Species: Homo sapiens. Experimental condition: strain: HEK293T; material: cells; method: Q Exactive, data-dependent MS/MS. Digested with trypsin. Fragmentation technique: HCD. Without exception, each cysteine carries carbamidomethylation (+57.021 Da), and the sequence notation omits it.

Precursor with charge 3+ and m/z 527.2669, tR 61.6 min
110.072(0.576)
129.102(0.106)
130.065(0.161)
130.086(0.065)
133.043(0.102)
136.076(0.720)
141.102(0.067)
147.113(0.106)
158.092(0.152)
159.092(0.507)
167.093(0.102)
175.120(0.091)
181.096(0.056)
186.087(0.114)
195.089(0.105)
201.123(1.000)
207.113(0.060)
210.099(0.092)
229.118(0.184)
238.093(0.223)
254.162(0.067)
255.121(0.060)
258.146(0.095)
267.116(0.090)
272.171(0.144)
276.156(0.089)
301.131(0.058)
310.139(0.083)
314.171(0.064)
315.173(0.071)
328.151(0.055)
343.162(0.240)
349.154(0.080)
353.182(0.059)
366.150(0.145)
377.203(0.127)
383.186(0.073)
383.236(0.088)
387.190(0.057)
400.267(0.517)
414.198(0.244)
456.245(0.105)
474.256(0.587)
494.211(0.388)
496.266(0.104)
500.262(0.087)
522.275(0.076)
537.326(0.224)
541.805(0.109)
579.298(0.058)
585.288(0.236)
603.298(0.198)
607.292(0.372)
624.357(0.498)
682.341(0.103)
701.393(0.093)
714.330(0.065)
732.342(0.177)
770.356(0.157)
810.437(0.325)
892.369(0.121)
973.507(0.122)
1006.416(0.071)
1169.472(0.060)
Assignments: 110.072 (H immonium), 129.102 (y1-H2O), 130.086 (y1-NH3), 136.076 (Y immonium), 147.113 (y1), 159.092 (W immonium), 210.099 (a2), 238.093 (b2), 254.162 (int. PR), 366.150 (b3), 383.236 (y3-NH3), 400.267 (y3), 494.211 (b4), 537.326 (y4), 579.298 (a5), 607.292 (b5), 624.357 (y5), 770.356 (b6), 810.437 (y6), 973.507 (y7)
Putative IDs: {"[Carbamyl]-GHQQLYWSHPRK": 0.99}
Formula: C71H102N24O18 | Precursor error: -1.0 ppm | Bond coverage: 9 of 11 | Protein match: Small ribosomal subunit protein uS14 (RPS29, P62273) | Precursor neutral mass: 1578.779 Da | Order not shown by the fragments: G1-H2, P10-R11